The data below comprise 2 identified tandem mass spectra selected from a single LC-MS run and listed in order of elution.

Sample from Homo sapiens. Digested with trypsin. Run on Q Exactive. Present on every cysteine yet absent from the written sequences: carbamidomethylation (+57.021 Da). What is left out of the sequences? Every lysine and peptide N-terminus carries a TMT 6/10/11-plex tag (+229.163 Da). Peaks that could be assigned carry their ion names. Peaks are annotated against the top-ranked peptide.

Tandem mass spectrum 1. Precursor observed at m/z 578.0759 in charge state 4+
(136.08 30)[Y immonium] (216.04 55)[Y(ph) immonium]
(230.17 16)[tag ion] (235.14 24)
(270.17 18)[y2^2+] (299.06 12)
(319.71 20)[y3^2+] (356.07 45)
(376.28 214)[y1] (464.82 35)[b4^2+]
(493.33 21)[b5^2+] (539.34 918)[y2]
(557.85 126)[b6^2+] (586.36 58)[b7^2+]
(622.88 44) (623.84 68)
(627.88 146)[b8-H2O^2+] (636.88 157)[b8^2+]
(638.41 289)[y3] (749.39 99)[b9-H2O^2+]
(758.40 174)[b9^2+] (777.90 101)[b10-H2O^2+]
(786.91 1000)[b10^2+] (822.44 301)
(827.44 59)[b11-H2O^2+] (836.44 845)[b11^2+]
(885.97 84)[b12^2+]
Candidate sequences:
1. VEKIGEGTY(+79.97)GVVYK, near certain
Modifications: phosphorylation on Y9
Elemental formula: C95[13C]12H173N19[15N]3O31P
Precursor error: +2.4 ppm

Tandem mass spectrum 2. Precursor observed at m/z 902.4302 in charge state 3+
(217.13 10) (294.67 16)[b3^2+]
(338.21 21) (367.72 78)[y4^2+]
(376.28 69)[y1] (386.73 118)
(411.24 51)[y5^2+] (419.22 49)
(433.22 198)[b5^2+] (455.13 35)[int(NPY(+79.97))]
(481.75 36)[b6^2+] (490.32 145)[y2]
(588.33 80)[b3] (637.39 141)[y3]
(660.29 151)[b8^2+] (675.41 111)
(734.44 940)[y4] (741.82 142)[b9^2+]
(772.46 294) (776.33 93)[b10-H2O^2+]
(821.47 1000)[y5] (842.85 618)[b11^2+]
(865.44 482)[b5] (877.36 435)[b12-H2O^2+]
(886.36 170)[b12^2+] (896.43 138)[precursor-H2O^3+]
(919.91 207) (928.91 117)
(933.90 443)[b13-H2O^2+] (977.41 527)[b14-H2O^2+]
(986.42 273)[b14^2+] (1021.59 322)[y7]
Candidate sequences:
1. SRDYNPY(+79.97)NYSDSISPFNK, very likely
2. SRDYNPYNY(+79.97)SDSISPFNK, long shot
Modifications: phosphorylation on Y7
Elemental formula: C112[13C]8H176N27[15N]2O40P
Precursor error: +4.1 ppm